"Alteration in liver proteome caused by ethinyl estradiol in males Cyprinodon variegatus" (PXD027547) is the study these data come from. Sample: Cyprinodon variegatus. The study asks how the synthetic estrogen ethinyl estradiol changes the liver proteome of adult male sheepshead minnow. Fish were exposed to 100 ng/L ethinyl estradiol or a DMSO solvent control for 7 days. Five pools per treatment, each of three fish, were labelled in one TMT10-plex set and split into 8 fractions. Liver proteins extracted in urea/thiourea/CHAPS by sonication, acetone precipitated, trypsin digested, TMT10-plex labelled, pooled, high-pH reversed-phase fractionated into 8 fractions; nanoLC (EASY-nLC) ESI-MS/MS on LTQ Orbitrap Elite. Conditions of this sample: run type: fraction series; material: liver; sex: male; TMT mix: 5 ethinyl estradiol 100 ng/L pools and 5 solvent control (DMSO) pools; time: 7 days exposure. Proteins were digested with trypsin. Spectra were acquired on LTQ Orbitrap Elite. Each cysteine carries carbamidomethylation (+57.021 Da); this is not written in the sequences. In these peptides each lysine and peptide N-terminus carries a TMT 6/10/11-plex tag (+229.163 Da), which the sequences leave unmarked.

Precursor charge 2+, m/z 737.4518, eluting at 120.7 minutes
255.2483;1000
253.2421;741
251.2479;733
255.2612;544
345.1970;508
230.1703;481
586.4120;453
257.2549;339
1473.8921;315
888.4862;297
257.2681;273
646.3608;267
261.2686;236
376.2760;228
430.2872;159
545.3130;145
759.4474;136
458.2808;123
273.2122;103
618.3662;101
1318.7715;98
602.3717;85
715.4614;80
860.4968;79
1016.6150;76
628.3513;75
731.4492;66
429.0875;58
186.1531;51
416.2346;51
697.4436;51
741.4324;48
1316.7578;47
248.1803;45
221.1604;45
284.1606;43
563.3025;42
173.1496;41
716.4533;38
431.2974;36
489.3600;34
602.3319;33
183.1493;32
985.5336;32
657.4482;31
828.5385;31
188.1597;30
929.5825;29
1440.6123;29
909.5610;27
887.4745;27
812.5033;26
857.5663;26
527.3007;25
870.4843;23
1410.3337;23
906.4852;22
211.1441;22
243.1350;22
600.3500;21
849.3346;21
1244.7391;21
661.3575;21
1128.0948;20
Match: DISTLEPLK (confidence 35%) or DLSTIEPLK (confidence 30%) or DLSTLEPLK (confidence 30%)
Neutral mass: 1472.889 Da
Matched peaks for the first candidate: 230.1703 (intact tag), 345.1970 (b1), 376.2760 (y1), 430.2872 (a2), 458.2808 (b2), 489.3600 (y2), 527.3007 (b3-H2O), 545.3130 (b3), 586.4120 (y3), 618.3662 (a4), 628.3513 (b4-H2O), 646.3608 (b4), 697.4436 (y4-H2O), 715.4614 (y4), 731.4492 (a5), 741.4324 (b5-H2O), 759.4474 (b5), 828.5385 (y5), 860.4968 (a6), 870.4843 (b6-H2O), 888.4862 (b6), 929.5825 (y6), 985.5336 (b7), 1016.6150 (y7), 1473.8921 (precursor)
Likely co-fragmented peptide: DAFPPLPEK (2+), giving 416.2346 (b2), 563.3025 (b3), 602.3717 (y3), 812.5033 (y5), 909.5610 (y6)